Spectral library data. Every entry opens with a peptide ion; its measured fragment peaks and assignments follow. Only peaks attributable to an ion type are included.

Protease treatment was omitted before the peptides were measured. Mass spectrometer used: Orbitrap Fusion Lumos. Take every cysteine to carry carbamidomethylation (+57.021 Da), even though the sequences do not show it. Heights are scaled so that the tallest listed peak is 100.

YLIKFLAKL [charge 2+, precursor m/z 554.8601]
  120.081 (11) (F immonium)
  132.102 (6) (y1)
  136.076 (37) (Y immonium)
  200.139 (9) (int. AK)
  233.164 (12) (int. FL-CO)
  242.185 (6) (y2-H2O)
  249.159 (48) (a2)
  260.196 (15) (y2)
  261.159 (6) (int. FL)
  277.154 (29) (b2)
  331.233 (6) (y3)
  389.254 (2) (int. IKF)
  444.316 (2) (y4)
  460.291 (13) (int. KFLA)
  502.340 (3) (int. LIKF)
  591.385 (15) (y5)
  647.387 (2) (b5-H2O)
  665.400 (9) (b5)
  719.480 (29) (y6)
  778.486 (14) (b6)
  832.563 (65) (y7)
  849.522 (28) (b7)
  945.647 (18) (y8)
  1108.709 (100) (parent)
Certainty: 99%

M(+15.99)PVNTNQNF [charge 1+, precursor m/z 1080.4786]
  181.097 (66) (b2-CH4SO)
  245.094 (66) (b2)
  280.165 (84) (b3-CH4SO)
  344.163 (100) (b3)
  390.176 (24) (y3-H2O)
  394.207 (79) (b4-CH4SO)
  440.189 (21) (b4-H2O)
  441.172 (27) (b4-NH3)
  458.202 (68) (b4)
  495.255 (39) (b5-CH4SO)
  505.205 (16) (y4-NH3)
  559.252 (18) (b5)
  609.300 (37) (b6-CH4SO)
  737.356 (32) (b7-CH4SO)
  916.414 (15) (y8-NH3)
  1016.477 (81) (parent-CH4SO)
Certainty: 98%